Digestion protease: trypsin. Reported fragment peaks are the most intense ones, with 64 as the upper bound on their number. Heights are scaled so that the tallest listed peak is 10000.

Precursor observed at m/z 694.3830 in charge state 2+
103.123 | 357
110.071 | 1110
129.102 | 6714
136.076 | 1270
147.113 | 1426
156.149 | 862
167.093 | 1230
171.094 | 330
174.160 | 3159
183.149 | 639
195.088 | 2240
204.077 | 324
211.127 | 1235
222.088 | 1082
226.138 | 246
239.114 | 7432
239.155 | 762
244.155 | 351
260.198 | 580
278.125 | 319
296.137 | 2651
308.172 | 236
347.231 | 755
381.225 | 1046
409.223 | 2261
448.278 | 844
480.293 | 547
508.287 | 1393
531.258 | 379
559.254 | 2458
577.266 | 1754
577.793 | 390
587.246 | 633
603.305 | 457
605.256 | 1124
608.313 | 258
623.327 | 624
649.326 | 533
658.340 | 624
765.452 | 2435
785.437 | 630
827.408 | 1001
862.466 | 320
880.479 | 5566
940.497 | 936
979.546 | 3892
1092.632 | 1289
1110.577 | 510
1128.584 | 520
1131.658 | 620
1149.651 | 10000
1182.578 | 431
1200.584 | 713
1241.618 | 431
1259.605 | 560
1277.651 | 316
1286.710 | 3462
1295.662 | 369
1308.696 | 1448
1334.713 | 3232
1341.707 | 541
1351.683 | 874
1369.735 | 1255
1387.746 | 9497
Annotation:
147.11 → y1 +K
260.20 → y2 +L
347.23 → y3 +S
448.28 → y4 +T
765.45 → y7 +GFL
880.48 → y8 +N(+0.98)
979.55 → y9 +V
1092.63 → y10 +L
1149.65 → y11 +G
1286.71 → y12 +H
239.11 → b2 +TH
296.14 → b3 +G
409.22 → b4 +L
508.29 → b5 +V
827.41 → b8 +N(+0.98)GF
940.50 → b9 +L
1128.58 → b11 +TS
129.10 → y1-H2O
862.47 → y8-H2O
1131.66 → y11-H2O
278.13 → b3-H2O
1110.58 → b11-H2O
381.23 → a4
480.29 → a5
167.09 → internal HG-CO
195.09 → internal HG
308.17 → internal HGL
110.07 → Imm-H
Putative peptide: THGLVN(+0.98)GFLTSLK
Confidence in the match: high, 99%
Mods: deamidation on N6; Chemical formula: C63H102N16O19; Monoisotopic mass: 1386.7507 Da; Error: +0.5 ppm; Intensity explained: 60%; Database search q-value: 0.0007; Observed mass: 1386.751 Da; Residues the ladder does not order: G7-F8